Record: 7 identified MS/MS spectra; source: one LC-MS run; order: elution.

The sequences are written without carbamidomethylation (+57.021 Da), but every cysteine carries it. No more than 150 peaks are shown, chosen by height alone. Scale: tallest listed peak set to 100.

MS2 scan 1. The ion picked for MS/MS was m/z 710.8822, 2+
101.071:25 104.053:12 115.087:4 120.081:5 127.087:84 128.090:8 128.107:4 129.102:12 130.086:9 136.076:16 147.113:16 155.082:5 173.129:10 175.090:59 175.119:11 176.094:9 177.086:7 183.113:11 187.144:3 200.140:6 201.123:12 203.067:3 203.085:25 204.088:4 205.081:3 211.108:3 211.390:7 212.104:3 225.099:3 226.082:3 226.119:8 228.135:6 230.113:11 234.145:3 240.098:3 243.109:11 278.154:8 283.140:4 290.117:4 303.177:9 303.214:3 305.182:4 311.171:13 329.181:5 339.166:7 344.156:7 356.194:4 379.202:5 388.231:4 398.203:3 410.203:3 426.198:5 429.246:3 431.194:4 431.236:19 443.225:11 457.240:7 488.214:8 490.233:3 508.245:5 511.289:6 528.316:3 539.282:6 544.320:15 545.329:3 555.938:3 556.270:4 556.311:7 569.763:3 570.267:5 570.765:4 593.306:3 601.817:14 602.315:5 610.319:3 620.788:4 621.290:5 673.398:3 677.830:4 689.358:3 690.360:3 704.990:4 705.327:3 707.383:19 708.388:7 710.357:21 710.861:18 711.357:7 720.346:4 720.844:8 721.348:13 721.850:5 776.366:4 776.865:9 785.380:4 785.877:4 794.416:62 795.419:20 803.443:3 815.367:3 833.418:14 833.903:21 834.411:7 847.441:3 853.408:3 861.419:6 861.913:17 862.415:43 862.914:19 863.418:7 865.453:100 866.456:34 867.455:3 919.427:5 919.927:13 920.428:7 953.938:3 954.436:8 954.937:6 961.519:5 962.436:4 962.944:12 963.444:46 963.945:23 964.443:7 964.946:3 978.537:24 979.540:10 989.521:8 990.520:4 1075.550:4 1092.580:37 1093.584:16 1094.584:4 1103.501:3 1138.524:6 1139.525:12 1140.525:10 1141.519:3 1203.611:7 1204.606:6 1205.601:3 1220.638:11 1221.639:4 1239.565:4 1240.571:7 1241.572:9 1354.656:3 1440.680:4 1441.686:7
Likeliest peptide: VTQNLASYIQQR, probability 99%
Explained intensity: 39%
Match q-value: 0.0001
Protein match: ABC transporter (sll1927, P73220)
Precursor neutral mass: 1419.750 Da
Fragment matches: immonium Q = 101.071 | immonium Y = 136.076 | a2 = 173.129 | y1 = 175.119 | b2-H2O = 183.113 | b2 = 201.123 | y2 = 303.177 | b3-H2O = 311.171 | b3 = 329.181 | internal TQN = 344.156 | internal QNL = 356.194 | b4-NH3 = 426.198 | y3 = 431.236 | b4 = 443.225 | internal TQNL = 457.240 | a5 = 528.316 | b5-NH3 = 539.282 | y4 = 544.320 | b5 = 556.311 | y10-H2O^2+ = 601.817 | y10-H2O^2+ iso1 = 602.315 | b6-NH3 = 610.319 | y5-NH3 = 690.360 | y5 = 707.383 | y5 iso1 = 708.388 | y6 = 794.416 | y6 iso1 = 795.419 | y7-H2O = 847.441 | y7 = 865.453 | y7 iso1 = 866.456 | y7 iso2 = 867.455 | y8-NH3 = 961.519 | y8 = 978.537 | y8 iso1 = 979.540 | y9-NH3 = 1075.550 | y9 = 1092.580 | y9 iso1 = 1093.584 | y9 iso2 = 1094.584 | y10-NH3 = 1203.611 | y10-NH3 iso1 = 1204.606 | y10-NH3 iso2 = 1205.601 | y10 = 1220.638 | y10 iso1 = 1221.639
Likely interfering peptide: AMSDGPQSLTPDRFDETMK, charge 3, m/z 709.32; its peaks: y1 = 147.113 | b2 = 203.085 | y2 = 278.154 | b3 = 290.117 | y3 = 379.202 | y4 = 508.245 | y9 = 1138.524 | y10 = 1239.565

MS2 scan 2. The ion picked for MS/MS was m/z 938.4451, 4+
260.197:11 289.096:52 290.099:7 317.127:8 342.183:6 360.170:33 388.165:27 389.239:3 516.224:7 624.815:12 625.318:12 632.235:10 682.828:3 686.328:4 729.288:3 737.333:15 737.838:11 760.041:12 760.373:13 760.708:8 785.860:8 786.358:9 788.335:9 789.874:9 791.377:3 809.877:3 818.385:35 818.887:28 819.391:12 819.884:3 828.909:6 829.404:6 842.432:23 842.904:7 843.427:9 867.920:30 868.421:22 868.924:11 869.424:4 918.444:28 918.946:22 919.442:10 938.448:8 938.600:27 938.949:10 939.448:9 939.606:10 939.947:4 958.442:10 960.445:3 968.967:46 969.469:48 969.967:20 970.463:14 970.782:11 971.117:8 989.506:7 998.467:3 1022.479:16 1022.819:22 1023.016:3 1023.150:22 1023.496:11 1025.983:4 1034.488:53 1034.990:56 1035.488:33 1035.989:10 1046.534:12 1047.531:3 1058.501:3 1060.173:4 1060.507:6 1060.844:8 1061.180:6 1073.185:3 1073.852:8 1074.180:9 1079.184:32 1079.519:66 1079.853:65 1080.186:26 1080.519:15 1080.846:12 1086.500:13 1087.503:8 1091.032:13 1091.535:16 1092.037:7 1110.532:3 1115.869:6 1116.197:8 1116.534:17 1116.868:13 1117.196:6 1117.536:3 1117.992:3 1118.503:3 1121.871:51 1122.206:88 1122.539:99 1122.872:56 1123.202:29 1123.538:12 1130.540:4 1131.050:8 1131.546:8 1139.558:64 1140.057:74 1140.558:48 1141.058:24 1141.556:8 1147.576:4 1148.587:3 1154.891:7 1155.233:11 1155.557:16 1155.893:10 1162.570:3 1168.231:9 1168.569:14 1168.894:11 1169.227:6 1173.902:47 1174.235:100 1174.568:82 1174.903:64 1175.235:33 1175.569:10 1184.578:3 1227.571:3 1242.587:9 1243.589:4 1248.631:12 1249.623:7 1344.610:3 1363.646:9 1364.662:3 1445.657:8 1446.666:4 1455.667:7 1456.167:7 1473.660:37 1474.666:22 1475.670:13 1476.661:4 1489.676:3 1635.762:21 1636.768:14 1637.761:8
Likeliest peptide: ACGVQGIRPGTSCEPIMTTVGSQDTTGPMTRDELK, probability 99%
Explained intensity: 83%
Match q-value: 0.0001
Protein match: Aconitate hydratase B (acnB, P74582)
Precursor neutral mass: 3749.751 Da
Fragment matches: y2 = 260.197 | b3 = 289.096 | b3 iso1 = 290.099 | internal CGV = 317.127 | internal PIM = 342.183 | a4 = 360.170 | b4 = 388.165 | y3 = 389.239 | b5 = 516.224 | y11^2+ = 624.815 | y11^2+ iso1 = 625.318 | internal PGTSCE = 632.235 | b7 = 686.328 | b14^2+ = 737.333 | b14^2+ iso1 = 737.838 | y21^3+ = 760.041 | y21^3+ iso1 = 760.373 | y21^3+ iso2 = 760.708 | b15^2+ = 785.860 | b15^2+ iso1 = 786.358 | y14^2+ = 789.874 | y15-NH3^2+ = 809.877 | y15^2+ = 818.385 | y15^2+ iso1 = 818.887 | y15^2+ iso2 = 819.391 | b8 = 842.432 | y16^2+ = 867.920 | y16^2+ iso1 = 868.421 | y16^2+ iso2 = 868.924 | y16^2+ iso3 = 869.424 | y17^2+ = 918.444 | y17^2+ iso1 = 918.946 | y17^2+ iso2 = 919.442 | precursor^4+ = 938.448 | b18^2+ = 958.442 | y18-NH3^2+ = 960.445 | y18^2+ = 968.967 | y18^2+ iso1 = 969.469 | y18^2+ iso2 = 969.967 | y18^2+ iso3 = 970.463 | y8 = 989.506 | y28^3+ = 1022.479 | y28^3+ iso1 = 1022.819 | y28^3+ iso2 = 1023.150 | y19-NH3^2+ = 1025.983 | y19^2+ = 1034.488 | y19^2+ iso1 = 1034.990 | y19^2+ iso2 = 1035.488 | y19^2+ iso3 = 1035.989 | y9 = 1046.534 | y9 iso1 = 1047.531 | b20^2+ = 1058.501 | y29^3+ = 1060.173 | y29^3+ iso1 = 1060.507 | y29^3+ iso2 = 1060.844 | y29^3+ iso3 = 1061.180 | y30^3+ = 1079.184 | y30^3+ iso1 = 1079.519 | y30^3+ iso2 = 1079.853 | y30^3+ iso3 = 1080.186 | y20^2+ = 1091.032 | y20^2+ iso1 = 1091.535 | y20^2+ iso2 = 1092.037 | y31^3+ = 1121.871 | y31^3+ iso1 = 1122.206 | y31^3+ iso2 = 1122.539 | y31^3+ iso3 = 1122.872 | b22^2+ = 1130.540 | y21-NH3^2+ = 1131.050 | y21-NH3^2+ iso1 = 1131.546 | y21^2+ = 1139.558 | y21^2+ iso1 = 1140.057 | y21^2+ iso2 = 1140.558 | y21^2+ iso3 = 1141.058 | y10 = 1147.576 | y10 iso1 = 1148.587 | y32^3+ = 1154.891 | y32^3+ iso1 = 1155.233 | y32^3+ iso2 = 1155.557 | y32^3+ iso3 = 1155.893 | y33^3+ = 1173.902 | y33^3+ iso1 = 1174.235 | y33^3+ iso2 = 1174.568 | y33^3+ iso3 = 1174.903 | b12 = 1184.578 | y11 = 1248.631 | y11 iso1 = 1249.623 | b13 = 1344.610 | y12 = 1363.646 | a14 = 1445.657 | a14 iso1 = 1446.666 | b14 = 1473.660 | b14 iso1 = 1474.666 | b14 iso2 = 1475.670 | y15 = 1635.762 | y15 iso1 = 1636.768 | y15 iso2 = 1637.761

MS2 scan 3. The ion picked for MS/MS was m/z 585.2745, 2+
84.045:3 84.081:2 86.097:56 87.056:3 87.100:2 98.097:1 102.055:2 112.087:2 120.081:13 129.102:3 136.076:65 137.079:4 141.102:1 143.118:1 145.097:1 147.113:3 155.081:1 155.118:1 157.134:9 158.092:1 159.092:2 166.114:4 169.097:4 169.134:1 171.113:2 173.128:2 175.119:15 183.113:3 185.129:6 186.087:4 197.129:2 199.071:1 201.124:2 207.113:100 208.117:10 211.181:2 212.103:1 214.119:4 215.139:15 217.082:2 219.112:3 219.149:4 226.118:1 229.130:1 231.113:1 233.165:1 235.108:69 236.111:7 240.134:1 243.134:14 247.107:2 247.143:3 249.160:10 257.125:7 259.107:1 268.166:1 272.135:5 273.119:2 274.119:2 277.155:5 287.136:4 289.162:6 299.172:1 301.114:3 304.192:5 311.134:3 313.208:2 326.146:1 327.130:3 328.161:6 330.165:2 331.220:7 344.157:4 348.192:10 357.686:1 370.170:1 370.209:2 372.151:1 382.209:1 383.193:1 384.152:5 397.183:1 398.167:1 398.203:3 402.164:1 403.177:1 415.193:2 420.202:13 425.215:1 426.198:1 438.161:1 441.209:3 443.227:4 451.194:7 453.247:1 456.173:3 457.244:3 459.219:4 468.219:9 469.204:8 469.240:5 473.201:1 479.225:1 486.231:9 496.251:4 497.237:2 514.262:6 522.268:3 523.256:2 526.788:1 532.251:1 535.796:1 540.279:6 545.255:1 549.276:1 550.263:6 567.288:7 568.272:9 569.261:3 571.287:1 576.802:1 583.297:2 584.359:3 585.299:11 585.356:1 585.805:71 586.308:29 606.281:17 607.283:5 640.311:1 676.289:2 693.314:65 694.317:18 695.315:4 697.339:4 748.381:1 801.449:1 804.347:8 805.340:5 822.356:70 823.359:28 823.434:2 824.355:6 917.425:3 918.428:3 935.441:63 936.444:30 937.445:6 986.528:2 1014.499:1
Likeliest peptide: AYLESWMNR, probability 99%
Explained intensity: 66%
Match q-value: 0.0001
Protein match: Slr1302 protein (slr1302, P72840)
Precursor neutral mass: 1168.534 Da
Fragment matches: immonium E-H2O = 84.045 | immonium L/I = 86.097 | immonium N = 87.056 | immonium L/I iso1 = 87.100 | immonium E = 102.055 | immonium R-NH3 = 112.087 | immonium Y = 136.076 | immonium Y iso1 = 137.079 | y1-NH3 = 158.092 | immonium W = 159.092 | y1 = 175.119 | internal ES-H2O = 199.071 | a2 = 207.113 | a2 iso1 = 208.117 | internal LE-CO = 215.139 | internal ES = 217.082 | b2 = 235.108 | b2 iso1 = 236.111 | internal LE = 243.134 | internal YL-CO = 249.160 | y2-NH3 = 272.135 | internal SW = 274.119 | internal YL = 277.155 | y2 = 289.162 | internal LES = 330.165 | b3 = 348.192 | y3-NH3 = 403.177 | y3 = 420.202 | b4-H2O = 459.219 | y7^2+ = 468.219 | y4 = 606.281 | y4 iso1 = 607.283 | y5-NH3 = 676.289 | y5 = 693.314 | y5 iso1 = 694.317 | y5 iso2 = 695.315 | y6-H2O = 804.347 | y6 = 822.356 | y6 iso1 = 823.359 | y6 iso2 = 824.355 | y7-H2O = 917.425 | y7-H2O iso1 = 918.428 | y7 = 935.441 | y7 iso1 = 936.444 | y7 iso2 = 937.445

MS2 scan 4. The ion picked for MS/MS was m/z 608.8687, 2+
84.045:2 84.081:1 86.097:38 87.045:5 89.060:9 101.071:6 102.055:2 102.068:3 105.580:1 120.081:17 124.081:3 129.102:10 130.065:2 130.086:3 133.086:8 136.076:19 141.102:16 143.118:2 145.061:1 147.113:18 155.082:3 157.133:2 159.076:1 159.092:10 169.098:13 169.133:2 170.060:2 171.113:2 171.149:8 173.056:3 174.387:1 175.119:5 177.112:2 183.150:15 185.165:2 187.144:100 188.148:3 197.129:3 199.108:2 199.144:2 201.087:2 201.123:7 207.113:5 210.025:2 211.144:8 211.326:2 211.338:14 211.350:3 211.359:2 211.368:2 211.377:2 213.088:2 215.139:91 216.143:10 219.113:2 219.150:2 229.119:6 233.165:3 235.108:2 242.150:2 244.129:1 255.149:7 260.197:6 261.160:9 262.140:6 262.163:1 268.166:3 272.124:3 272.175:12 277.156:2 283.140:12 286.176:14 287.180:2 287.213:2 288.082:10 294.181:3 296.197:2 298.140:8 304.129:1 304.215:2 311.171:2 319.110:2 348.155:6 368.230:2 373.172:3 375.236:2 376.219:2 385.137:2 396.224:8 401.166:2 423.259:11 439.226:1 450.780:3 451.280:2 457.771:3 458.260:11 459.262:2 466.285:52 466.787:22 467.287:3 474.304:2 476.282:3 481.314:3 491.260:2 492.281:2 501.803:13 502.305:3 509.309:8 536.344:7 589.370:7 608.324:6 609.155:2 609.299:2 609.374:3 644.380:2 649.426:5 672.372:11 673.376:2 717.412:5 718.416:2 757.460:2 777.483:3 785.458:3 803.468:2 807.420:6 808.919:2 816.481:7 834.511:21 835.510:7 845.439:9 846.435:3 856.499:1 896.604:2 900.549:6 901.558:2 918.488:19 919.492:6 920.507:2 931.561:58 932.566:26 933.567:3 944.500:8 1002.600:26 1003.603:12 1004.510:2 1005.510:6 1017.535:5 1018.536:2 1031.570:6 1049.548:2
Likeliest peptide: TLAPGQLLYLK, probability 99%
Explained intensity: 61%
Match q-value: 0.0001
Protein match: Antiviral protein (ski2, P74686)
Precursor neutral mass: 1215.723 Da
Fragment matches: immonium Q-NH3 = 84.045 | immonium K-NH3 = 84.081 | immonium L/I = 86.097 | immonium Q = 101.071 | y1-H2O = 129.102 | y1-NH3 = 130.086 | immonium Y = 136.076 | internal AP-CO = 141.102 | y1 = 147.113 | internal PG = 155.082 | internal AP = 169.098 | a2 = 187.144 | a2 iso1 = 188.148 | b2-H2O = 197.129 | b2 = 215.139 | b2 iso1 = 216.143 | internal QL = 242.150 | y2 = 260.197 | b3-H2O = 268.166 | internal LY = 277.156 | internal PGQ = 283.140 | b3 = 286.176 | b3 iso1 = 287.180 | internal PGQL = 396.224 | y3 = 423.259 | y8-NH3^2+ = 457.771 | y8^2+ = 466.285 | y8^2+ iso1 = 466.787 | y8^2+ iso2 = 467.287 | y9^2+ = 501.803 | y9^2+ iso1 = 502.305 | internal PGQLL = 509.309 | y4 = 536.344 | y5 = 649.426 | internal PGQLLY = 672.372 | internal PGQLLY iso1 = 673.376 | y6 = 777.483 | y7 = 834.511 | y7 iso1 = 835.510 | y8 = 931.561 | y8 iso1 = 932.566 | y8 iso2 = 933.567 | y9 = 1002.600 | y9 iso1 = 1003.603
Likely interfering peptide: WLDTEVVSLR, charge 2, m/z 609.33; its peaks: y1 = 175.119 | y3 = 375.236 | y4 = 474.304 | y7 = 803.468 | y8 = 918.488 | y9 = 1031.570

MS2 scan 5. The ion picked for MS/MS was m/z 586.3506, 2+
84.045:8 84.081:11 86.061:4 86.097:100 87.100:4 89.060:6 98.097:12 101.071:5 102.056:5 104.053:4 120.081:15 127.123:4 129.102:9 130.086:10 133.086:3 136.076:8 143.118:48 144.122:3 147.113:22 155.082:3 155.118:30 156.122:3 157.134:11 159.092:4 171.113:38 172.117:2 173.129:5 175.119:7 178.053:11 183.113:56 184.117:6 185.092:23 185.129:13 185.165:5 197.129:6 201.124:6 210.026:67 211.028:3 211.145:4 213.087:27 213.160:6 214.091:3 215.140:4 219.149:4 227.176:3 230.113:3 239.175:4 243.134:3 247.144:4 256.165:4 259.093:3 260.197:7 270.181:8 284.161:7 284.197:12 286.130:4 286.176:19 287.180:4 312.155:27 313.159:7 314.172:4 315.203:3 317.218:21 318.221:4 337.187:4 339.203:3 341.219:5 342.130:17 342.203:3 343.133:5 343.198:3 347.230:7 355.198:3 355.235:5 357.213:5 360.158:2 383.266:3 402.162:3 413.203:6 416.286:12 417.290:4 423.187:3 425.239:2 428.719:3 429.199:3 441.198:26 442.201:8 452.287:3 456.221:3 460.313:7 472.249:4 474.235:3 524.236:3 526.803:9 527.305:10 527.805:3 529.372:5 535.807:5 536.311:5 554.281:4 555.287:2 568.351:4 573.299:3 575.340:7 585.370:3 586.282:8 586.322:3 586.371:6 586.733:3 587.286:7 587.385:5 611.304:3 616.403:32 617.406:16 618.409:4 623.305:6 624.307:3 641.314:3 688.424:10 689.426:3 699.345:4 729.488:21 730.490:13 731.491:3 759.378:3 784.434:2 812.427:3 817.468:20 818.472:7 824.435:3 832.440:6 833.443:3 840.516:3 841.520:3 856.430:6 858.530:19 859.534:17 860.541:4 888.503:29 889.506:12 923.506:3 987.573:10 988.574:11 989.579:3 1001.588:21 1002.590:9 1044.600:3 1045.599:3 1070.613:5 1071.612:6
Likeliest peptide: AVLAELDLSLK, probability 99%
Explained intensity: 31%
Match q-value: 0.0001
Protein match: Sll1109 protein (sll1109, P74708)
Precursor neutral mass: 1170.687 Da
Fragment matches: immonium E-H2O = 84.045 | immonium K-NH3 = 84.081 | immonium L/I = 86.097 | immonium L/I iso1 = 87.100 | immonium E = 102.056 | y1-H2O = 129.102 | y1-NH3 = 130.086 | a2 = 143.118 | a2 iso1 = 144.122 | y1 = 147.113 | b2 = 171.113 | b2 iso1 = 172.117 | y2 = 260.197 | b3 = 284.197 | internal LAE = 314.172 | internal LDL = 342.203 | y3 = 347.230 | b4 = 355.235 | internal AELD = 429.199 | y4 = 460.313 | y5 = 575.340 | y6 = 688.424 | y6 iso1 = 689.426 | y7 = 817.468 | y7 iso1 = 818.472 | y8 = 888.503 | y8 iso1 = 889.506 | y9 = 1001.588 | y9 iso1 = 1002.590

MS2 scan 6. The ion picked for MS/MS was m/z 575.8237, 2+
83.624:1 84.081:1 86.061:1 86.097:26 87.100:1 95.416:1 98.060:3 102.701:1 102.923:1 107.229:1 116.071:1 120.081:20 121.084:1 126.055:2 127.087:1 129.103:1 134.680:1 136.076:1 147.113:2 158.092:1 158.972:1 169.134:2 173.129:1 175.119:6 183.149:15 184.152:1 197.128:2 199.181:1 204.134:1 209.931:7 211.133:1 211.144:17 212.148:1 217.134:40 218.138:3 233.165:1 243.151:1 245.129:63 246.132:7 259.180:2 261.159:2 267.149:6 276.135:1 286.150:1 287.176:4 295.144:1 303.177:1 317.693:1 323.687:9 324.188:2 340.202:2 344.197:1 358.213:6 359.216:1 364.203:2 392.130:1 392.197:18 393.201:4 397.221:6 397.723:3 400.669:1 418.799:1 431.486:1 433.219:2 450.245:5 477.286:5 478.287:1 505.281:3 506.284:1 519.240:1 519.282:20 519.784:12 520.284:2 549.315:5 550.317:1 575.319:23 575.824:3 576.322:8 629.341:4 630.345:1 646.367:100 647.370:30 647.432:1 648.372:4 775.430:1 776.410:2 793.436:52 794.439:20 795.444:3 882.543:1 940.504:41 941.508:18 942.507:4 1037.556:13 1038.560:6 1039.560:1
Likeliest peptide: IPFFPVFQR, probability 99%
Explained intensity: 90%
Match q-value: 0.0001
Protein match: Slr1537 protein (slr1537, P73422)
Precursor neutral mass: 1149.633 Da
Fragment matches: immonium L/I = 86.097 | immonium L/I iso1 = 87.100 | immonium F = 120.081 | immonium F iso1 = 121.084 | y1-NH3 = 158.092 | internal PV-CO = 169.134 | y1 = 175.119 | a2 = 183.149 | a2 iso1 = 184.152 | internal PV = 197.128 | b2 = 211.144 | b2 iso1 = 212.148 | internal PF-CO = 217.134 | internal PF-CO iso1 = 218.138 | internal PF = 245.129 | internal PF iso1 = 246.132 | internal FF-CO = 267.149 | internal FQ = 276.135 | y2-NH3 = 286.150 | internal FF = 295.144 | y2 = 303.177 | y5^2+ = 323.687 | y5^2+ iso1 = 324.188 | b3-H2O = 340.202 | internal FPV = 344.197 | b3 = 358.213 | b3 iso1 = 359.216 | internal PFF = 392.197 | internal PFF iso1 = 393.201 | y6^2+ = 397.221 | y6^2+ iso1 = 397.723 | y3-NH3 = 433.219 | y3 = 450.245 | a4 = 477.286 | a4 iso1 = 478.287 | b4 = 505.281 | b4 iso1 = 506.284 | y8^2+ = 519.282 | y8^2+ iso1 = 519.784 | y8^2+ iso2 = 520.284 | y4 = 549.315 | y4 iso1 = 550.317 | precursor^2+ = 575.824 | y5-NH3 = 629.341 | y5-NH3 iso1 = 630.345 | y5 = 646.367 | y5 iso1 = 647.370 | y5 iso2 = 648.372 | y6-NH3 = 776.410 | y6 = 793.436 | y6 iso1 = 794.439 | y6 iso2 = 795.444 | y7 = 940.504 | y7 iso1 = 941.508 | y7 iso2 = 942.507 | y8 = 1037.556 | y8 iso1 = 1038.560 | y8 iso2 = 1039.560

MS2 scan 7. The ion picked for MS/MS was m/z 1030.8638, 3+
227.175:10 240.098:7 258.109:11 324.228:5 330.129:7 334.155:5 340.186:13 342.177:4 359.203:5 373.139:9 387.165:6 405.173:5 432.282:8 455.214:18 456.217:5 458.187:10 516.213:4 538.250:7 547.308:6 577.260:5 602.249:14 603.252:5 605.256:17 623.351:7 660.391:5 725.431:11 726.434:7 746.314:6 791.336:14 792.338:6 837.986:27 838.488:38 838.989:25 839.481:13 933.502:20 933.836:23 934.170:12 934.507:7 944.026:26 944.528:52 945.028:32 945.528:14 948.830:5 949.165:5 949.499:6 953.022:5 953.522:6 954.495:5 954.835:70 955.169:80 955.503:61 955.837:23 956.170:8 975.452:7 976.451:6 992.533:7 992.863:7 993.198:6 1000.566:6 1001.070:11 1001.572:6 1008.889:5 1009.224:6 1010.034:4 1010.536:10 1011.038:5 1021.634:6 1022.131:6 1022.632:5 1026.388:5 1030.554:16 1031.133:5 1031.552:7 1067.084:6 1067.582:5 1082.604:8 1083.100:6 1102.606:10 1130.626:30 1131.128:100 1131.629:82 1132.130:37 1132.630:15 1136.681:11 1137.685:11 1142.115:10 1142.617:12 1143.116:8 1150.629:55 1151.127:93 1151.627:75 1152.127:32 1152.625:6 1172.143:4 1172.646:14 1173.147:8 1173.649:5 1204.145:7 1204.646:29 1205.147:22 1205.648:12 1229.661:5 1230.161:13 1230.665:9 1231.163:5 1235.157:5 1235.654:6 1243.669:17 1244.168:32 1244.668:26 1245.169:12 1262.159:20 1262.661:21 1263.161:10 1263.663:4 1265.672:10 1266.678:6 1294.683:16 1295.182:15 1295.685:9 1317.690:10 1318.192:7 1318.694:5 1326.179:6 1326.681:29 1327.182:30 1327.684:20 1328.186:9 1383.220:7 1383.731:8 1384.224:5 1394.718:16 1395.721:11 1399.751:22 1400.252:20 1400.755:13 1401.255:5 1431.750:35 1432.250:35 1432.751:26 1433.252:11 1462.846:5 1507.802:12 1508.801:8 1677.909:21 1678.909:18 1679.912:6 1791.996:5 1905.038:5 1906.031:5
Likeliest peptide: AEEQFWPALNNIGLIEYEQGKIDTALK, probability 99%
Explained intensity: 28%
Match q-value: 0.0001
Protein match: Sll0837 protein (sll0837, P73762)
Precursor neutral mass: 3089.570 Da
Fragment matches: b3 = 330.129 | internal LNN = 342.177 | internal EQF-H2O = 387.165 | internal EQF = 405.173 | y4 = 432.282 | b4 = 458.187 | y5 = 547.308 | a5 = 577.260 | b5 = 605.256 | internal PALNNI = 623.351 | y6 = 660.391 | b6 = 791.336 | b6 iso1 = 792.338 | y17^2+ = 953.022 | y17^2+ iso1 = 953.522 | y18^2+ = 1010.034 | y18^2+ iso1 = 1010.536 | y18^2+ iso2 = 1011.038 | y10 = 1102.606 | y21-NH3^2+ = 1142.115 | y21-NH3^2+ iso1 = 1142.617 | y21-NH3^2+ iso2 = 1143.116 | y21^2+ = 1150.629 | y21^2+ iso1 = 1151.127 | y21^2+ iso2 = 1151.627 | y21^2+ iso3 = 1152.127 | y22-NH3^2+ = 1235.157 | y22-NH3^2+ iso1 = 1235.654 | y22^2+ = 1243.669 | y22^2+ iso1 = 1244.168 | y22^2+ iso2 = 1244.668 | y22^2+ iso3 = 1245.169 | y11 = 1265.672 | y11 iso1 = 1266.678 | y12 = 1394.718 | y12 iso1 = 1395.721 | y13 = 1507.802 | y13 iso1 = 1508.801 | y15 = 1677.909 | y15 iso1 = 1678.909 | y15 iso2 = 1679.912 | y17 = 1905.038 | y17 iso1 = 1906.031
Likely interfering peptide: ILPIEDM[Oxidation]PYLPDGRPIDIALNPLGVPSR, charge 3, m/z 1029.89; its peaks: b2 = 227.175 | b3 = 324.228 | y3 = 359.203 | y7 = 725.431 | y11 = 1136.681

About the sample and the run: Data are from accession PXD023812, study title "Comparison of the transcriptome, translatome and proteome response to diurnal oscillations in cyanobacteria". Sample origin: Synechocystis sp. PCC 6803 substr. GT-I. Sample details: strain: PCC 6803 substrain GT-I; material: cells; medium: BG-11; setting: turbidostat photobioreactor, artificial day-night light regime, 7% CO2. Digestion protease: trypsin. Fragmentation: HCD; instrument: Q Exactive HF.